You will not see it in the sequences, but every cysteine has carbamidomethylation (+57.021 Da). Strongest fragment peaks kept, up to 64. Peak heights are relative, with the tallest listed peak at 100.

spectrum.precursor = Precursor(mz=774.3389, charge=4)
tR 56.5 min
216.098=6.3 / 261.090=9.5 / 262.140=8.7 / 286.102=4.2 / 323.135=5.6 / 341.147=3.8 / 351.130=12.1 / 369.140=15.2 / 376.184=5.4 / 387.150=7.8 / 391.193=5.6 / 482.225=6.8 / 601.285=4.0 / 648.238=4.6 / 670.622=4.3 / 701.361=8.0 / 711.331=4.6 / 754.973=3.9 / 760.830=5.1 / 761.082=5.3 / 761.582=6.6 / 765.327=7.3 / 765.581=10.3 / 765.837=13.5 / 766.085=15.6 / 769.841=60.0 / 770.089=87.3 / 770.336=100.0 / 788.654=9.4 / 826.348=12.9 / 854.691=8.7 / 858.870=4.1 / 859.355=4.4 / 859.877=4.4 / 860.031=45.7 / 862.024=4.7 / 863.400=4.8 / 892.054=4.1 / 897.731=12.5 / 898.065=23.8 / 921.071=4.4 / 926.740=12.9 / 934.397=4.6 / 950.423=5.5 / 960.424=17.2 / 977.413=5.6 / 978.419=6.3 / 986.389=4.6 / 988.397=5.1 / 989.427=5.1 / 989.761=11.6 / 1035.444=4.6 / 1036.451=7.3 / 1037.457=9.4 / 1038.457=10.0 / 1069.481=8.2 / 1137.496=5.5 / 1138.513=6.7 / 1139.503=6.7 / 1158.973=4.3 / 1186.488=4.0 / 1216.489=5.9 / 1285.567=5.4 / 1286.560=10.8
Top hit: QSTSLTLTCDRDCSREDTQETSFNDK
Conf.: firm, 99%
Molecular formula: C121H196N38O53S2
Calculated monoisotopic mass: 3093.3251 Da
Error: +0.4 ppm
Intensity explained: 64%
Backbone bonds with an ion: 15 of 25
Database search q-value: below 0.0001
Species: Mus musculus
Order not shown by the fragments: C9-D12, S14-D17, T18-E20, T21-S22, D25-K26
Assignments:
216.098=6.3 b2 / 261.090=9.5 ? / 262.140=8.7 y2 / 286.102=4.2 ? / 323.135=5.6 ? / 341.147=3.8 ? / 351.130=12.1 ? / 369.140=15.2 ? / 376.184=5.4 y3 / 387.150=7.8 b4-NH3 / 391.193=5.6 ? / 482.225=6.8 ? / 601.285=4.0 b6-NH3 / 648.238=4.6 ? / 670.622=4.3 ? / 701.361=8.0 ? / 711.331=4.6 y6 / 754.973=3.9 y18^3 / 760.830=5.1 b13-H2O^2 / 761.082=5.3 ? / 761.582=6.6 ? / 765.327=7.3 ? / 765.581=10.3 ? / 765.837=13.5 ? / 766.085=15.6 ? / 769.841=60.0 b13^2 / 770.089=87.3 prec-NH3^4 / 770.336=100.0 y13-NH3^2 / 788.654=9.4 y19^3 / 826.348=12.9 y20^3 / 854.691=8.7 ? / 858.870=4.1 y14^2 / 859.355=4.4 ? / 859.877=4.4 ? / 860.031=45.7 y21^3 / 862.024=4.7 ? / 863.400=4.8 ? / 892.054=4.1 ? / 897.731=12.5 y22^3 / 898.065=23.8 y22^3 M+1 / 921.071=4.4 ? / 926.740=12.9 y23^3 / 934.397=4.6 ? / 950.423=5.5 y8-H2O / 960.424=17.2 y24^3 / 977.413=5.6 ? / 978.419=6.3 ? / 986.389=4.6 ? / 988.397=5.1 ? / 989.427=5.1 y25^3 / 989.761=11.6 y25^3 M+1 / 1035.444=4.6 ? / 1036.451=7.3 ? / 1037.457=9.4 ? / 1038.457=10.0 ? / 1069.481=8.2 y9 / 1137.496=5.5 ? / 1138.513=6.7 ? / 1139.503=6.7 ? / 1158.973=4.3 ? / 1186.488=4.0 ? / 1216.489=5.9 ? / 1285.567=5.4 ? / 1286.560=10.8 b22^2

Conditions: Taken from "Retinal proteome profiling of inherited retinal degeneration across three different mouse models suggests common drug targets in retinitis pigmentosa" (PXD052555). The sample is from Mus musculus. Sample details: material: retina; genotype: Pde6b rd10 homozygous; health: retinitis pigmentosa model; time: postnatal day 38; setting: dark rearing to postnatal day 28, then cyclic light rearing for 9 days; sex: female. The digesting enzyme was trypsin. The instrument in this experiment was Q Exactive; ions were fragmented by HCD.